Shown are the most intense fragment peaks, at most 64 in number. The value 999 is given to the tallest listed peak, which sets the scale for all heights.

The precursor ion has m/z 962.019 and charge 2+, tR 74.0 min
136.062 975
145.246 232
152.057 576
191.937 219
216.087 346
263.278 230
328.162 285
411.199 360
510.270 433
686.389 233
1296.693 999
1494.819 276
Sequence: NNVTVVPNSNINKVEPGK (confidence 60%)
Measured neutral mass: 1922.023 Da
Annotated peaks: [(328.162, "b(3)"), (411.199, "b(4)-18"), (510.270, "b(5)-18"), (1296.693, "y(12)"), (1494.819, "y(14)")]

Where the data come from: In terms of species, the sample is from Staphylococcus aureus. Sample details: material: cytoplasmic proteins; method: label-free nanoLC-MS/MS. The digestion used trypsin.